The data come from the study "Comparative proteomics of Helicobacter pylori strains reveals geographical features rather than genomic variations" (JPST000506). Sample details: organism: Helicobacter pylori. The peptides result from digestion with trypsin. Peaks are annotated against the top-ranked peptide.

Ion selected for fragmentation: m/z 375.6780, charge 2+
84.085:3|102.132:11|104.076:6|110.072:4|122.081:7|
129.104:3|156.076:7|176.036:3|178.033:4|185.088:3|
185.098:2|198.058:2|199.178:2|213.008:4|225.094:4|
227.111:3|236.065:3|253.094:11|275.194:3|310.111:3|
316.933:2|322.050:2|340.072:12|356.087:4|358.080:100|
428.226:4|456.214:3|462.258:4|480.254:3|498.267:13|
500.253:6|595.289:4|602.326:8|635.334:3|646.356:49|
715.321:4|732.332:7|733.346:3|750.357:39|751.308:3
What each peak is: 110.072 (H immonium); 156.076 (y1); 225.094 (a2); 227.111 (y2); 253.094 (b2); 310.111 (b3); 480.254 (y5-H2O); 498.267 (y5); 595.289 (b6); 635.334 (y6); 750.357 (precursor)
Ranking:
1. DHGLTAH [99%]
Formula: C31H47N11O11; Calculated monoisotopic mass: 749.3457 Da; Share of listed intensity explained: 26%; Bonds covered: 5 of 6; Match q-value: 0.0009; Precursor neutral mass: 749.341 Da